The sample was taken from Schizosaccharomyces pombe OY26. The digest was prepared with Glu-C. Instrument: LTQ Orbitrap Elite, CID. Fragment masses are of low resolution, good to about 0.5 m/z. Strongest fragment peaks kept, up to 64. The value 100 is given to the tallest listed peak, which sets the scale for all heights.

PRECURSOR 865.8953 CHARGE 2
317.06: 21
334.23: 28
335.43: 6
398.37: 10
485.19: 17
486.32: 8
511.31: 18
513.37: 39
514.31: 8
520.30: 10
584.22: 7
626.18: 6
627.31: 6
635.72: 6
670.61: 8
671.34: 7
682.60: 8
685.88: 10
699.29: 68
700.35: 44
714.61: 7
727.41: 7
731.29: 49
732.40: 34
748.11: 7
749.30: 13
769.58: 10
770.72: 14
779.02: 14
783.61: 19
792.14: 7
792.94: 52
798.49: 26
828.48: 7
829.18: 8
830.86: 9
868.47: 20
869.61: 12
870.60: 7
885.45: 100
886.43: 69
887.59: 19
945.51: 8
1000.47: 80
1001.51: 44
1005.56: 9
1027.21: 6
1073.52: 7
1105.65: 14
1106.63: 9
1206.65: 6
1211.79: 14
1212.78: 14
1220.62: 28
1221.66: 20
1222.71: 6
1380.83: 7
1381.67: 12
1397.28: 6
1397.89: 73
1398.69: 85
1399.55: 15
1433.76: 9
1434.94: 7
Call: IIANVDC[Carbamidomethyl]VDPNWWE
Match probability: 99%
Competing matches: n/a
Modified residues: carbamidomethylation on C7
Mass error: -0.6 ppm
Share of listed intensity explained: 38%
Species: Schizosaccharomyces pombe
Marked peaks:
317.06: 21 = unassigned
334.23: 28 = y(2)
335.43: 6 = unassigned
398.37: 10 = unassigned
485.19: 17 = unassigned
486.32: 8 = unassigned
511.31: 18 = b(5)
513.37: 39 = unassigned
514.31: 8 = unassigned
520.30: 10 = y(3)
584.22: 7 = unassigned
626.18: 6 = unassigned
627.31: 6 = unassigned
635.72: 6 = unassigned
670.61: 8 = unassigned
671.34: 7 = unassigned
682.60: 8 = unassigned
685.88: 10 = unassigned
699.29: 68 = unassigned
700.35: 44 = unassigned
714.61: 7 = unassigned
727.41: 7 = unassigned
731.29: 49 = y(5)
732.40: 34 = unassigned
748.11: 7 = unassigned
749.30: 13 = unassigned
769.58: 10 = unassigned
770.72: 14 = unassigned
779.02: 14 = unassigned
783.61: 19 = unassigned
792.14: 7 = unassigned
792.94: 52 = unassigned
798.49: 26 = unassigned
828.48: 7 = y(6)-18
829.18: 8 = unassigned
830.86: 9 = unassigned
868.47: 20 = b(8)-17
869.61: 12 = b(8)-17 13C
870.60: 7 = unassigned
885.45: 100 = b(8)
886.43: 69 = b(8) 13C
887.59: 19 = unassigned
945.51: 8 = y(7)
1000.47: 80 = b(9)
1001.51: 44 = b(9) 13C
1005.56: 9 = unassigned
1027.21: 6 = unassigned
1073.52: 7 = unassigned
1105.65: 14 = unassigned
1106.63: 9 = unassigned
1206.65: 6 = unassigned
1211.79: 14 = unassigned
1212.78: 14 = unassigned
1220.62: 28 = y(9)
1221.66: 20 = y(9) 13C
1222.71: 6 = unassigned
1380.83: 7 = unassigned
1381.67: 12 = unassigned
1397.28: 6 = unassigned
1397.89: 73 = unassigned
1398.69: 85 = unassigned
1399.55: 15 = unassigned
1433.76: 9 = y(11)
1434.94: 7 = y(11) 13C